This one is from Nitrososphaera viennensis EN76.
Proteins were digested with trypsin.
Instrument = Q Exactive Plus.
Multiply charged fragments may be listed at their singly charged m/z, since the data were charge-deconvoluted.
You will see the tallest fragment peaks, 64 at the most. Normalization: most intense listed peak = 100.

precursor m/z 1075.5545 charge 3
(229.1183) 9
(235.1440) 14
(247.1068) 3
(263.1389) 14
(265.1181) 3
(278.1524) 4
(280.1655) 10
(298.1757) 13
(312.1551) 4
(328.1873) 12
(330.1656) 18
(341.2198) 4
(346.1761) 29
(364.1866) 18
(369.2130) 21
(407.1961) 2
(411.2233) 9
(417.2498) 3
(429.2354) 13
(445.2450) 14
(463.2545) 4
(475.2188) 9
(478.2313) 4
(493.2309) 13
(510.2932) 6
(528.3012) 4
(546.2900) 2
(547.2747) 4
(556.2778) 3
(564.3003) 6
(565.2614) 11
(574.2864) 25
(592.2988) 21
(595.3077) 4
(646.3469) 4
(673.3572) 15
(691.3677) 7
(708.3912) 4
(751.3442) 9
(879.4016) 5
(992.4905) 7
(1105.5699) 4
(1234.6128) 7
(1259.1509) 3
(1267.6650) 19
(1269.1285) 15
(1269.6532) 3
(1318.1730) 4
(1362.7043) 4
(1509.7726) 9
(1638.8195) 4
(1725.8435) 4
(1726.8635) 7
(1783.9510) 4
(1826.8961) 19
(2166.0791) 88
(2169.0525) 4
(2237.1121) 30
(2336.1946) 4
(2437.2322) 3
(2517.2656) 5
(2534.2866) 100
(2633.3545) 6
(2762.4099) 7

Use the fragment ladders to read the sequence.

The precursor ion (m/z 1075.5545, charge 3+) has a neutral mass of 3223.642 Da.

Starting from water plus a proton (19.018), the y series reads from the C-terminus:
y2 278.1524: +259.1346 = a mass that would fit K + M
y3 407.1961: +129.0437 = E
y4 478.2313: +71.0352 = A
y5 565.2614: +87.0301 = S
y6 751.3442: +186.0828 = W
y7 879.4016: +128.0574 = Q
y8 992.4905: +113.0889 = L/I
y9 1105.5699: +113.0794 = L/I
y10 1234.6128: +129.0429 = E
y11 1362.7043: +128.0915 = K
y12 1509.7726: +147.0683 = F
y13 1638.8195: +129.0469 = E
y14 1725.8435: +87.0240 = S
y15 1826.8961: +101.0526 = T
y? 2166.0791: +339.1830 = unidentified residues
y? 2237.1121: +71.0330 = A
y? 2336.1946: +99.0825 = V
y? 2437.2322: +101.0376 = T
y? 2534.2866: +97.0544 = P
y? 2633.3545: +99.0679 = V
y? 2762.4099: +129.0554 = E
Subtracting the last y ion from MH+: 462.24 = unidentified residues

b series, N-terminal end first, starting from the mass of a proton (1.007):
b2 263.1389: +262.1316 = a mass that would fit V + Y
b3 364.1866: +101.0477 = T
b4 463.2545: +99.0679 = V
b5 592.2988: +129.0443 = E
b6 691.3677: +99.0689 = V

Result: [262.1316]TVEVPTVA[339.1830]TSEFKELLQWSAE[259.1346], incomplete where a mass is shown. Read L as L or I.

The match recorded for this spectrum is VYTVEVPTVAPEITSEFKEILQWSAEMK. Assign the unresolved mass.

262.1316 Da is VY, whose residues add up to 262.132.
339.1830 Da is PEI, whose residues add up to 339.179.
259.1346 Da is MK, whose residues add up to 259.135.
Peptide mass: 3223.636 Da (calculated).

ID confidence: very strong, 99%
Peak identities:
- 278.1524: y2
- 407.1961: y3
- 478.2313: y4
- 565.2614: y5
- 751.3442: y6
- 879.4016: y7
- 992.4905: y8
- 1105.5699: y9
- 1234.6128: y10
- 1362.7043: y11
- 1509.7726: y12
- 1638.8195: y13
- 1725.8435: y14
- 1826.8961: y15
- 2166.0791: y18
- 2237.1121: y19
- 2336.1946: y20
- 2437.2322: y21
- 2534.2866: y22
- 2633.3545: y23
- 2762.4099: y24
- 263.1389: b2
- 364.1866: b3
- 463.2545: b4
- 592.2988: b5
- 691.3677: b6
- 2517.2656: y22-NH3
- 346.1761: b3-H2O
- 445.2450: b4-H2O
- 574.2864: b5-H2O
- 673.3572: b6-H2O
- 235.1440: a2
- 564.3003: a5
- 229.1183: internal-VE
- 247.1068: internal-YT-H2O
- 265.1181: internal-YT
- 280.1655: internal-VPT-H2O
- 298.1757: internal-VPT
- 312.1551: internal-TVE-H2O
- 328.1873: internal-VEV
- 330.1656: internal-TVE
- 369.2130: internal-PTVA
- 411.2233: internal-APEI
- 429.2354: internal-TVEV
- 493.2309: internal-YTVE
- 595.3077: internal-PTVAPE